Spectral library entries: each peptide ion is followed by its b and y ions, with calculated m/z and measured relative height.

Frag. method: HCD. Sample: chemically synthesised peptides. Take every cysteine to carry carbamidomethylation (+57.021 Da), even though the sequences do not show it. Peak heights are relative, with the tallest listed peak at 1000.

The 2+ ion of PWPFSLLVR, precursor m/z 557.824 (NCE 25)
	(175.12,6) [y1]
	(274.19,4) [y2]
	(284.14,527) [b2]
	(381.19,2) [b3]
	(387.27,5) [y3]
	(416.26,114) [y7^2+]
	(500.36,5) [y4]
	(509.30,66) [y8^2+]
	(587.39,18) [y5]
	(734.46,25) [y6]
	(831.51,1000) [y7]
	(1017.59,14) [y8]

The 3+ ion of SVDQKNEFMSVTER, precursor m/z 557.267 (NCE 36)
	(175.12,356) [y1]
	(187.11,262) [b2]
	(302.13,27) [b3]
	(304.16,78) [y2]
	(405.21,383) [y3]
	(430.19,16) [b4]
	(504.28,259) [y4]
	(558.29,20) [b5]
	(591.31,1000) [y5]
	(620.80,63) [y10^2+]
	(672.33,59) [b6]
	(722.35,614) [y6]
	(801.37,194) [b7]
	(869.42,259) [y7]
	(948.44,51) [b8]
	(998.46,155) [y8]
	(1112.50,251) [y9]
	(1240.60,56) [y10]

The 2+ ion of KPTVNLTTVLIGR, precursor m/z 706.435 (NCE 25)
	(175.12,82) [y1]
	(226.15,406) [b2]
	(232.14,90) [y2]
	(327.20,59) [b3]
	(345.22,50) [y3]
	(426.27,168) [b4]
	(458.31,85) [y4]
	(540.31,55) [b5]
	(557.38,24) [y5]
	(642.39,1000) [y12^2+]
	(653.40,111) [b6]
	(658.42,74) [y6]
	(754.45,39) [b7]
	(759.47,328) [y7]
	(872.56,151) [y8]
	(954.56,53) [b9]
	(986.60,454) [y9]
	(1067.65,61) [b10]
	(1085.67,201) [y10]
	(1180.73,57) [b11]
	(1186.72,423) [y11]
	(1237.75,27) [b12]
	(1283.77,384) [y12]

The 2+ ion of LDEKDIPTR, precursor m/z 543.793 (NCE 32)
	(175.12,160) [y1]
	(229.12,374) [b2]
	(276.17,45) [y2]
	(358.16,88) [b3]
	(365.22,302) [y6^2+]
	(373.22,1000) [y3]
	(429.74,483) [y7^2+]
	(456.74,29) [b8^2+]
	(486.30,707) [y4]
	(487.25,589) [y8^2+]
	(601.33,915) [y5]
	(714.37,66) [b6]
	(729.43,278) [y6]
	(811.42,4) [b7]
	(858.47,203) [y7]
	(973.49,110) [y8]